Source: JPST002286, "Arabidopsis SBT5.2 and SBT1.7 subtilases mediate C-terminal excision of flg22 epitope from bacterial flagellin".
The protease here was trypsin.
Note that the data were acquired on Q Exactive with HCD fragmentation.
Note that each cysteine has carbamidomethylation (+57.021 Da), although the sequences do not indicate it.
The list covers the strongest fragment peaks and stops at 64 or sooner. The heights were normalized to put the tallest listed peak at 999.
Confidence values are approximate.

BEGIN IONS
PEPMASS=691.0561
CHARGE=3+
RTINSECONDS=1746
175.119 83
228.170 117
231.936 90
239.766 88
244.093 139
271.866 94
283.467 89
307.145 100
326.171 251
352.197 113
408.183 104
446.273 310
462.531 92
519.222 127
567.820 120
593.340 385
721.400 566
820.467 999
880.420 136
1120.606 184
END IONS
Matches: {"VKPLDPTSINSVVQFGTLR": 0.90}
Molecular formula: C93H155N25O28
Error: -0.4 ppm
Explained intensity: 72%
Backbone bonds with an ion: 7 of 18
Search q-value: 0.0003
Observed mass: 2070.146 Da
What each peak is: y1 at 175.119, b2 at 228.170, internal PLD at 326.171, y6-H2O²⁺ at 352.197, y4 at 446.273, y5 at 593.340, y6 at 721.400, y7 at 820.467, y10 at 1120.606